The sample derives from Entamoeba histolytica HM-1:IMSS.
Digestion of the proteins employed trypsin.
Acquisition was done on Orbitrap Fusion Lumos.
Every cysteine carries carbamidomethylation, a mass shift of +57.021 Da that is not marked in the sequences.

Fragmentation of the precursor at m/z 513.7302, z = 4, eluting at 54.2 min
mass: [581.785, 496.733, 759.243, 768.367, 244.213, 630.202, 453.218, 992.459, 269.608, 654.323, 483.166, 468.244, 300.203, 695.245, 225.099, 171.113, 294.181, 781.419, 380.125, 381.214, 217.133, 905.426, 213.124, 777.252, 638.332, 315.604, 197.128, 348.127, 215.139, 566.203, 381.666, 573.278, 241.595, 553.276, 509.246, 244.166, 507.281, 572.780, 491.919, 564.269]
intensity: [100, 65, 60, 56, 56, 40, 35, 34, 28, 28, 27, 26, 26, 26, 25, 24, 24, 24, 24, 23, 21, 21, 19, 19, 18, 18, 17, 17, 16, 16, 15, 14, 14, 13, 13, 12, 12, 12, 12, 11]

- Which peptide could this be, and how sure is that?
  EM(ox)HSM(ox)ELGLSHNWSSFK (99%)

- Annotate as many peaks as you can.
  [(171.113, "int(LG)"), (225.099, "int(HS)"), (294.181, "y2"), (315.604, "b5-H2O^2+"), (380.125, "b6-H2O^2+"), (381.214, "y3"), (453.218, "y7^2+"), (468.244, "y4"), (483.166, "b4-H2O"), (496.733, "y8^2+"), (553.276, "y9^2+"), (572.780, "y10-H2O^2+"), (573.278, "y10-NH3^2+"), (581.785, "y10^2+"), (630.202, "b5-H2O"), (638.332, "y11^2+"), (654.323, "y5"), (759.243, "b6-H2O"), (768.367, "y6"), (777.252, "b6"), (905.426, "y7"), (992.459, "y8")]

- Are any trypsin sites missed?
  No site was missed.

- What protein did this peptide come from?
  SnoRNA binding protein, putative (EHI_183900, C4MAW3), residues 136 to 152.